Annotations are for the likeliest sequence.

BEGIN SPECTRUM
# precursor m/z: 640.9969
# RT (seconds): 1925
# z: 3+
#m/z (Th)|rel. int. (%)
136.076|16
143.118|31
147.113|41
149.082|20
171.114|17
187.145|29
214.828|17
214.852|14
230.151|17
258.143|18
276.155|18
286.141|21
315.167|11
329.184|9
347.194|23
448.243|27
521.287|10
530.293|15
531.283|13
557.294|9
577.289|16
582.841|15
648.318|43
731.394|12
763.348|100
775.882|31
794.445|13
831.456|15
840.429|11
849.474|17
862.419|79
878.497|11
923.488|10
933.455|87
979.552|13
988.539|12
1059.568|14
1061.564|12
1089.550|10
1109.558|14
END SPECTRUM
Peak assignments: {"y1": 147.113, "y2": 276.155, "y3": 347.194, "y4": 448.243, "y5": 577.289, "y6": 648.318, "y7": 763.348, "y8": 862.419, "y9": 933.455, "y10": 1061.564, "y10²⁺": 531.283, "y15²⁺": 775.882, "b5": 557.294, "b9": 988.539, "b10": 1059.568, "b10²⁺": 530.293, "y2-H2O": 258.143, "y3-H2O": 329.184, "b10-H2O²⁺": 521.287, "int AV-CO": 143.118, "int AV": 171.114, "int TK": 230.151, "int AVD": 286.141, "int KGE": 315.167}
Best candidate: [+27.9949]-TLKGETTTKAVDAETAEK
Estimated probability: 65%
Could also be: TLKGETTTK[+27.9949]AVDAETAEK (confidence 15%); TLK[+27.9949]GETTTKAVDAETAEK (confidence 5%)
Too few site-determining ions to place the modification firmly.
Protein match: Immunoglobulin G-binding protein G (spg, P06654)
Residues: 307-324
Species: Streptococcus sp.
Precursor neutral mass: 1919.969 Da

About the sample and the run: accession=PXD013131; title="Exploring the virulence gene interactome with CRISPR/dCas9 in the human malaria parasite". Sample organism: Plasmodium falciparum 3D7. The study identifies proteins associated with var virulence gene regulatory elements in Plasmodium falciparum by targeting a tagged, catalytically inactive Cas9 to var promoters or introns, cross-linking, and immunoprecipitating chromatin for label-free proteomics. A non-targeted dCas9 strain served as background control, with replicate immunoprecipitations per strain. Recorded for this sample: strain: 3D7. Digestion: trypsin. These are HCD spectra acquired on Q Exactive HF-X.